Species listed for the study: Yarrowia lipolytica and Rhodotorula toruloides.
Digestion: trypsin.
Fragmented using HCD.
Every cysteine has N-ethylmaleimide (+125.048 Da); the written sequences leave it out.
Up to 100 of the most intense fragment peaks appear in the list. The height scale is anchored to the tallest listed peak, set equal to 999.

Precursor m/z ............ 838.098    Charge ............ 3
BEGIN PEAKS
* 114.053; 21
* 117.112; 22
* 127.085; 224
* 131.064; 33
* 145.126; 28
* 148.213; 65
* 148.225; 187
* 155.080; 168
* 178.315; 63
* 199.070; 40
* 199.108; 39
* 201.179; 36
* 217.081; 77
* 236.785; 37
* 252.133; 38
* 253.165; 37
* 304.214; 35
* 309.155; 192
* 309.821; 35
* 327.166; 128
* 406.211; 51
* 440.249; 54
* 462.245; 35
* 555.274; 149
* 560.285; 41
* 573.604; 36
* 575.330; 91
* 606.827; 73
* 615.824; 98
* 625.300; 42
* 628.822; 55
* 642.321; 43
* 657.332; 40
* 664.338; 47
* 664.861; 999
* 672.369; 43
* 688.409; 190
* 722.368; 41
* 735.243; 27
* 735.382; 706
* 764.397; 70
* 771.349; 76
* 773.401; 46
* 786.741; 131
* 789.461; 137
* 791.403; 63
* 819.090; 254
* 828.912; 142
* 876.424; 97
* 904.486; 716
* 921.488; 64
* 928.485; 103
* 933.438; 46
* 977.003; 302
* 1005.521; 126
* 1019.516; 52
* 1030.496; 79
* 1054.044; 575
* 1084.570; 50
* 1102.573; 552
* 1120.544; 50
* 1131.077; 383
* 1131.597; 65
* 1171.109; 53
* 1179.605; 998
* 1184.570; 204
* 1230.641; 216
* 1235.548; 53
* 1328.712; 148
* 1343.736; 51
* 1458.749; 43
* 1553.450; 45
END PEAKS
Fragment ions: 921.488 [y8], 1328.712 [y12], 664.861 [y12^2+], 722.368 [y13^2+], 928.485 [y17^2+], 977.003 [y18^2+], 1005.521 [y19^2+], 1054.044 [y20^2+], 1102.573 [y21^2+], 1131.077 [y22^2+], 1179.605 [y23^2+], 786.741 [y23^3+], 819.090 [y24^3+], 155.080 [b2], 252.133 [b3], 309.155 [b4], 406.211 [b5], 560.285 [b7], 657.332 [b8], 1184.570 [b13], 127.085 [a2], 625.300 [PPPFAD internal]
Rank 1: GPPGPPGPPPFADGPPRPPPAQQQR [90%]
Modifications: none
Chemical formula: C114H170N34O31
Monoisotopic mass: 2511.2771 Da
Backbone bonds with an ion: 11 of 24
From protein: Uncharacterized protein (AAT19DRAFT_13166, A0A2T0ADS7)
Residues: 733-757
Species: Rhodotorula toruloides
Order taken from the database: P9-A12, G14-R17, P18-R25